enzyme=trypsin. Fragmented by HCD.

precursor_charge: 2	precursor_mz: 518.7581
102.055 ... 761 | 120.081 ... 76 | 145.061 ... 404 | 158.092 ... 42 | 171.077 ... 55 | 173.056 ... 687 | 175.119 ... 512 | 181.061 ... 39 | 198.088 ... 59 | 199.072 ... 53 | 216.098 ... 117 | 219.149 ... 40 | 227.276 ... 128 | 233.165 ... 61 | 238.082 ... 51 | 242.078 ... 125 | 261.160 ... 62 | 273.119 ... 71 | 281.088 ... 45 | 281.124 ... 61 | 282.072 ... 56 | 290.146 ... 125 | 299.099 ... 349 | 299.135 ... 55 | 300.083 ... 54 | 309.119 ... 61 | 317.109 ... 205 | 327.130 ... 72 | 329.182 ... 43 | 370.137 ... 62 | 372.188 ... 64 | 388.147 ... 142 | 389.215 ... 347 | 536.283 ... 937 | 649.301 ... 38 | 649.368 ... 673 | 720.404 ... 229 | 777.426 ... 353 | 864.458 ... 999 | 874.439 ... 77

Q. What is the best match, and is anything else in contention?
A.
  [Carbamyl]-ESGALFVDR (prob. 90%)

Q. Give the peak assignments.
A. imm. E at 102.06, imm. F at 120.08, a1+ at 145.06, y1-NH3+ at 158.09, b1+ at 173.06, y1+ at 175.12, int. SGA-H2O at 198.09, int. SGA at 216.10, int. LF-CO at 233.17, b2-H2O+ at 242.08, int. LF at 261.16, y2-NH3+ at 273.12, y2+ at 290.15, b3-H2O+ at 299.10, b3+ at 317.11, int. SGAL at 329.18, b4-H2O+ at 370.14, y3-NH3+ at 372.19, b4+ at 388.15, y3+ at 389.22, y4+ at 536.28, y5+ at 649.37, y6+ at 720.40, y7+ at 777.43, y8+ at 864.46

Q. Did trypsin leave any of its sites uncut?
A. Zero missed sites.

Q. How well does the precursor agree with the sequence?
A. The theoretical value, m/z 518.7565, yields a relative error of +3.0 ppm.